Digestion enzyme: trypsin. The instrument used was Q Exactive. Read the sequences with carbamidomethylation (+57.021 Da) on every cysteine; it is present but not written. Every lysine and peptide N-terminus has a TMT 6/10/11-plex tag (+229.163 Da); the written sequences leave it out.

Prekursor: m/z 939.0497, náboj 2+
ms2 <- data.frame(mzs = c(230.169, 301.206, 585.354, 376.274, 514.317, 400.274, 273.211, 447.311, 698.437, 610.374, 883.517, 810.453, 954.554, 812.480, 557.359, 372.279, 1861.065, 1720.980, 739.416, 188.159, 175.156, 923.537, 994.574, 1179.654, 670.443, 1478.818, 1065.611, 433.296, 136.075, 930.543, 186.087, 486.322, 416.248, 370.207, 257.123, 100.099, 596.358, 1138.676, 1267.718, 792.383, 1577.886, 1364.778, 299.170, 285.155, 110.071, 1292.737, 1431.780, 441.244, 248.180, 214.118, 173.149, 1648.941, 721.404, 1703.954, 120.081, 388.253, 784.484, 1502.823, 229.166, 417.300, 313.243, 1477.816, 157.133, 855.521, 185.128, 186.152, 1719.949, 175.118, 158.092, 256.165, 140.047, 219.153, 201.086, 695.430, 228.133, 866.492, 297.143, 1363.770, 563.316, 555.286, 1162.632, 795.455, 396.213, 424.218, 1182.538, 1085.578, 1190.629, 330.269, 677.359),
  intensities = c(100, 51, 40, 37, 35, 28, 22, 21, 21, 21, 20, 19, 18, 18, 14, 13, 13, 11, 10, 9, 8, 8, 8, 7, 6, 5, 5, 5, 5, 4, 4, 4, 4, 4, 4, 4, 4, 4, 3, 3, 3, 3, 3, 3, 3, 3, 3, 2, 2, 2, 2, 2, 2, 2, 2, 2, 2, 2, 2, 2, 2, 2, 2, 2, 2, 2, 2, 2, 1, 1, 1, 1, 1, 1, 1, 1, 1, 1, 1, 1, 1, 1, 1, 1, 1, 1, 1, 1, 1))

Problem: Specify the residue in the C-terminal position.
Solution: Lysine, i.e. K.

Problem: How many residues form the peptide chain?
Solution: It contains 14 residues.

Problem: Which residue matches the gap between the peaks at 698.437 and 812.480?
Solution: Subtraction gives 114.043, which matches the residue mass of asparagine (N) (114.043).

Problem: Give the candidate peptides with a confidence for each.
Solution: AVNAINAAIAEYAK
Match probability: 99%

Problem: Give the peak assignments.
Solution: 136.075 is immonium Y | 157.133 is internal AI-CO | 158.092 is internal NA-CO | 185.128 is internal AI | 186.087 is internal NA | 201.086 is internal AE | 214.118 is internal VN | 228.133 is internal IN | 230.169 is intact tag | 256.165 is internal AAI | 257.123 is internal NAA | 273.211 is a1 | 285.155 is internal VNA | 299.170 is internal NAI | 301.206 is b1 | 370.207 is internal AINA | 372.279 is a2 | 376.274 is y1 | 400.274 is b2 | 447.311 is y2 | 486.322 is a3 | 514.317 is b3 | 557.359 is a4 | 585.354 is b4 | 610.374 is y3 | 670.443 is a5 | 698.437 is b5 | 721.404 is y4-H2O | 739.416 is y4 | 784.484 is a6 | 795.455 is b6-NH3 | 810.453 is y5 | 812.480 is b6 | 855.521 is a7 | 866.492 is b7-NH3 | 883.517 is b7 | 923.537 is y6 | 954.554 is b8 | 994.574 is y7 | 1065.611 is y8 | 1138.676 is b10 | 1162.632 is y9-NH3 | 1179.654 is y9 | 1267.718 is b11 | 1292.737 is y10 | 1363.770 is y11 | 1477.816 is y12

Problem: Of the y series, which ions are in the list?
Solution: y1, y2, y3, y4, y5, y6, y7, y8, y9, y10, y11 and y12.

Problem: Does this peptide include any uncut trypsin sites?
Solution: None present.

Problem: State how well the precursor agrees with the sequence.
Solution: Error +1.3 ppm vs. calculated m/z 939.0485.